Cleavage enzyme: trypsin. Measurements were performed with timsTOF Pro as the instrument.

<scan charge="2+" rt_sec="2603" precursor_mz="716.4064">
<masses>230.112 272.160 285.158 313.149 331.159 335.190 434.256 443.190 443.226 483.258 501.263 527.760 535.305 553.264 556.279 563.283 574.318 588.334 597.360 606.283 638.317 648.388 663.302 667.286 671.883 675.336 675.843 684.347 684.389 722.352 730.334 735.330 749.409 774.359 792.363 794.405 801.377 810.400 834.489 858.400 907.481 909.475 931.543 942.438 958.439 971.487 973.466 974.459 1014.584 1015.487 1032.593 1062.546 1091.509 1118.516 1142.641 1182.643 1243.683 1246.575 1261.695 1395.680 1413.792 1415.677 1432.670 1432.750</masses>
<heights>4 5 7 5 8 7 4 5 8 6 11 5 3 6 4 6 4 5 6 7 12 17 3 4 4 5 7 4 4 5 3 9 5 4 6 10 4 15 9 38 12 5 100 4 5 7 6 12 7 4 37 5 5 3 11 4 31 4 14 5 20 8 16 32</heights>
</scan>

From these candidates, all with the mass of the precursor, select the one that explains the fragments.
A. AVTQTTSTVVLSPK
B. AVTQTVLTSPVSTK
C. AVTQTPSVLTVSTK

AVTQTPSVLTVSTK, labeled C. Matched b and y ion counts: 5 for A, 7 for B and 10 for C.

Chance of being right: 0.99
What each peak is: 335.19 y(3), 434.26 y(4), 535.31 y(5), 648.39 y(6), 834.49 y(8), 931.54 y(9), 1032.59 y(10), 1261.70 y(12), 272.16 b(3), 501.26 b(5), 1014.58 y(10)-H2O, 1142.64 y(11)-H2O, 1243.68 y(12)-H2O, 671.88 y(13)-H2O++, 483.26 b(5)-H2O, 230.11 int TQ, 313.15 int TQT-H2O, 331.16 int TQT, 597.36 int PSVLTV